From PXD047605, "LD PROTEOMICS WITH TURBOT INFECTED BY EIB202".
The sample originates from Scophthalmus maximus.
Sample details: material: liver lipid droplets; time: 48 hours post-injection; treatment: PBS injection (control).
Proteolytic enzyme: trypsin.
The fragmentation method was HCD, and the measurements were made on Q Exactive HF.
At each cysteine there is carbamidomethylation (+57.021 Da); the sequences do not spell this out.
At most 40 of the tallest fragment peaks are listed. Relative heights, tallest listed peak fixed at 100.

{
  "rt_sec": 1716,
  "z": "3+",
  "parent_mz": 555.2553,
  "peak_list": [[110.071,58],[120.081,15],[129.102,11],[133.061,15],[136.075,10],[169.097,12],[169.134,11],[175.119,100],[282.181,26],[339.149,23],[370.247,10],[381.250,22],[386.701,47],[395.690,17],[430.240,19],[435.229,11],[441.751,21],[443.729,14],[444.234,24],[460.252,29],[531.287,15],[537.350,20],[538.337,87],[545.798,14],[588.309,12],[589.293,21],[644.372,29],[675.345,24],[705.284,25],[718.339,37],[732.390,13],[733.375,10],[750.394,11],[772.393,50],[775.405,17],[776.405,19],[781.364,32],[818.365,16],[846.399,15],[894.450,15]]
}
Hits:
1) CLHM(+15.99)FLQEEGIDR - 99%
Molecular formula: C70H110N20O23S2; Precursor error: -3.2 ppm; Share of listed intensity explained: 32%; Backbone bonds with an ion: 6 of 12; Observed mass: 1662.744 Da; Stretches of unproven order: C1-F5, G10-D12
Marked peaks:
imm. H: 110.071
imm. F: 120.081
y1: 175.119
y4: 460.252
y5: 589.293
b5: 705.284
y6: 718.339
b6: 818.365
y7: 846.399